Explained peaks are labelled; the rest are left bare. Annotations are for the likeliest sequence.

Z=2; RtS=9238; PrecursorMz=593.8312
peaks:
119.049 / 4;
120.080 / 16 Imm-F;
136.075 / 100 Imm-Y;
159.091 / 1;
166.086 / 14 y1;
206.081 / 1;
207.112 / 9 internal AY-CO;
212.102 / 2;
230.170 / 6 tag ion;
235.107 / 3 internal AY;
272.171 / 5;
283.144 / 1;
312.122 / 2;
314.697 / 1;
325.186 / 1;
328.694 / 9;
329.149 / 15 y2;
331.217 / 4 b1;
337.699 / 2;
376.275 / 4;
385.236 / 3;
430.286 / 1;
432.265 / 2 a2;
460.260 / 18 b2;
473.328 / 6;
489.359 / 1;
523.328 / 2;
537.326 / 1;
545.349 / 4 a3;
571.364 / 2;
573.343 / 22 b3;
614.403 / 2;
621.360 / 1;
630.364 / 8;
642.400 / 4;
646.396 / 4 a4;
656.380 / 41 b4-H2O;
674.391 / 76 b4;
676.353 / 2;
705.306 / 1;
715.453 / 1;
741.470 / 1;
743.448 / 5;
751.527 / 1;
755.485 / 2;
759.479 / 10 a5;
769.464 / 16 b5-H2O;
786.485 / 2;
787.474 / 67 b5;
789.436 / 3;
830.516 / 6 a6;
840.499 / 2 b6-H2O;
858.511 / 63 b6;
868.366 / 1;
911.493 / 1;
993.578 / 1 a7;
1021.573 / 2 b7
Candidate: (+229.16)-TELTLAYF
Posterior probability: 99%
Molecular formula: C54[13C]4H88N9[15N]O16
Precursor mass error: -0.5 ppm
Explained intensity: 86%
Organism: Felis catus
Precursor neutral mass: 1185.648 Da

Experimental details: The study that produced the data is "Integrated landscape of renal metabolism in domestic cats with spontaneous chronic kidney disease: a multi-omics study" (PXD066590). The sample derives from Felis catus. Experimental condition: material: kidney cortex. Enzyme used for proteolysis: trypsin. Instrument | Orbitrap Fusion Lumos.